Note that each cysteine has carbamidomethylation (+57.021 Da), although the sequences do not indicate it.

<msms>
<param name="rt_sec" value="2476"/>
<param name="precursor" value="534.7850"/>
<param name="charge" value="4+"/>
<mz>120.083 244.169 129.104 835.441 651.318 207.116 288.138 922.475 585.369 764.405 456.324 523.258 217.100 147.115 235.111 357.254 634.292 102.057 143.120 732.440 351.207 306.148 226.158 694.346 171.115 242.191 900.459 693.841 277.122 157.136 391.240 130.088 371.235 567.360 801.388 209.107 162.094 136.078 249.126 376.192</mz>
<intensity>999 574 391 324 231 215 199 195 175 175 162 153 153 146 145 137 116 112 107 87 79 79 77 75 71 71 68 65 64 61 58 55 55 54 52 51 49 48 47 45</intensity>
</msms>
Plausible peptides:
1. LKEINKM(ox)EEDGTFEVLPK (prob. 0.90)
Modifications: oxidation on M7; Elemental formula: C94H154N22O32S; Theoretical neutral mass: 2135.0820 Da; Backbone bonds with an ion: 8 of 17; Observed mass: 2135.111 Da; Stretches of unproven order: L1-K2, I4-T12
What each peak is: y1 at 147.115, y2 at 244.169, y3 at 357.254, y4 at 456.324, y5 at 585.369, y6 at 732.440, b2 at 242.191, b3 at 371.235, y1-H2O at 129.104, y1-NH3 at 130.088, y2-H2O at 226.158, y5-H2O at 567.360, b12-H2O²⁺ at 693.841, int TF at 249.126, int FE at 277.122, int GTF-H2O at 288.138, int GTF at 306.148, int FEV at 376.192, imm(E) at 102.057, imm(F) at 120.083, b12-H2O²⁺+i at 694.346

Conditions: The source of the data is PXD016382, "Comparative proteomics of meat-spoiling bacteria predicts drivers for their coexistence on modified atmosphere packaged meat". Sample conditions: material: bacterial cells; medium: meat simulation medium; time: exponential growth phase. Protein digestion was performed with trypsin. Tandem mass spectra were obtained on Q Exactive HF-X by means of HCD fragmentation.